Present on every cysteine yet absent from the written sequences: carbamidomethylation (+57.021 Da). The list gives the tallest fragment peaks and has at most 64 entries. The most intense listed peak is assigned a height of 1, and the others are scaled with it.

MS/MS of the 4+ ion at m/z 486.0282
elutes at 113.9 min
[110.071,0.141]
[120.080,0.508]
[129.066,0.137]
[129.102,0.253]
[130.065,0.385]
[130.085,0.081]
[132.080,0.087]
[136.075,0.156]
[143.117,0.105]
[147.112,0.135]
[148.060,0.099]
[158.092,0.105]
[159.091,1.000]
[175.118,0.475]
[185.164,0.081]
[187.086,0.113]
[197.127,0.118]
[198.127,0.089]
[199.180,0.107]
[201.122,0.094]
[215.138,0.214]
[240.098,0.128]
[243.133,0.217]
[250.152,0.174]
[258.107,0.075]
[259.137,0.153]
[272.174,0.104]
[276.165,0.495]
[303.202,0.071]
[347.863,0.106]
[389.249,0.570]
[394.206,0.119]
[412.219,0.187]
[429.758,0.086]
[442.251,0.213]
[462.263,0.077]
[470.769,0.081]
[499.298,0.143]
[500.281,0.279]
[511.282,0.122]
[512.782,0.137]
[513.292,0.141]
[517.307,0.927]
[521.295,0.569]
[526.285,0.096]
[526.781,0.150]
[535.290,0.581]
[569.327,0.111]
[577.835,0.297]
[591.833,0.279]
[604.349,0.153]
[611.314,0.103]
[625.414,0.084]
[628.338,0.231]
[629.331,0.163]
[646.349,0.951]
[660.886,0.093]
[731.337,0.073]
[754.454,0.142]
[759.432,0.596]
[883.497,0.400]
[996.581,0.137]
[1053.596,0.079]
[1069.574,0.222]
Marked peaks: 158.092 y1-NH3 | 159.091 immonium W | 175.118 y1 | 197.127 int. LT-H2O | 215.138 int. LT | 240.098 int. EQ-H2O | 243.133 int. LE | 250.152 y4-H2O++ | 258.107 int. EQ | 259.137 y2-NH3 | 276.165 y2 | 389.249 y3 | 442.251 b7++ | 499.298 y4-H2O | 500.281 y4-NH3 | 517.307 y4 | 526.285 b8-H2O++ | 526.781 b8-NH3++ | 535.290 b8++ | 591.833 b9++ | 625.414 b5 | 628.338 y5-H2O | 646.349 y5 | 754.454 b6 | 759.432 y6 | 883.497 b7 | 1069.574 b8
Match: KRLNLEEWILEQLTR
Assignment confidence: 0.99
Calculated mass: 1940.0843 Da | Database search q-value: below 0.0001 | Protein's organism: Homo sapiens | Observed mass: 1940.084 Da | Stretches of unproven order: K1-L5

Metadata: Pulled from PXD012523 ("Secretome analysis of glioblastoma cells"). The sample was prepared from Homo sapiens. The study asks which proteins glioblastoma cells secrete under hypoxia in a PERK-dependent way. Conditioned serum-free media from LN308 cells were collected after 72 h under hypoxia or normoxia, with or without the PERK inhibitor GSK2606414, and analysed by label-free shotgun proteomics. Experimental condition: strain: LN308 glioblastoma cell line; material: conditioned medium (secretome); medium: serum-free DMEM; extract: ethanol-precipitated proteins, tryptic digest. Enzyme used for proteolysis: trypsin. Instrument used: Q Exactive. Fragmentation used: HCD.